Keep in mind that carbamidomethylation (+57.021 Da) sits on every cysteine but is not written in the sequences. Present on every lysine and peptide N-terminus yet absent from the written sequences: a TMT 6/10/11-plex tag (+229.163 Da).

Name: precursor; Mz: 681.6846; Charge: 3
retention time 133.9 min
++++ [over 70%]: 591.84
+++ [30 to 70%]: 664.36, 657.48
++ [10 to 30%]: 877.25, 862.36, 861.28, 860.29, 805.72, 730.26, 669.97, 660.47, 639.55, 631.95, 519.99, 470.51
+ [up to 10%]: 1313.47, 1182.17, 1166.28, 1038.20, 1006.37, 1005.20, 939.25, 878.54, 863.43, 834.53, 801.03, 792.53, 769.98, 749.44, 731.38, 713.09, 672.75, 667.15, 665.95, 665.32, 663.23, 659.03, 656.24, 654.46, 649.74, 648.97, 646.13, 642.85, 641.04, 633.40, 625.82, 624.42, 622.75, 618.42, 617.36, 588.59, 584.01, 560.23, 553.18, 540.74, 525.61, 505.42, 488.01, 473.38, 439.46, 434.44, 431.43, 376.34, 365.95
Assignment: QPSSYFVQFPQAMQR (confidence 99%)
Mods: only the fixed ones
Chemical formula: C90[13C]4H140N23[15N]O25S
Calculated monoisotopic mass: 2042.0247 Da
Matched intensity: 29%
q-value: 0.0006
Observed mass: 2042.032 Da
Stretches of unproven order: Q1-Y5, M13-R15
Matched peaks: y5 (633.40); y6 (730.26); y7 (877.25); y7++ (439.46); b5 (792.53); b6 (939.25); b7++ (519.99); b9 (1313.47); b9++ (657.48); b11++ (769.98); b12++ (805.72); y7-NH3 (860.29); y6 iso1 (731.38)

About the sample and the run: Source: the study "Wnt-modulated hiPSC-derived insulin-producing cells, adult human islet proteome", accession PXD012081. In terms of species, the sample is from Homo sapiens. Experimental condition: run type: fraction series; material: hiPSC-derived pancreatic endocrine cells and adult pancreatic islets (mixed in TMT pool); extract: basic pH reversed-phase peptide fraction. Digestion enzyme: trypsin. Peptides were fragmented with CID and the spectra were recorded on Orbitrap Fusion. Fragment tolerance: 0.5 m/z.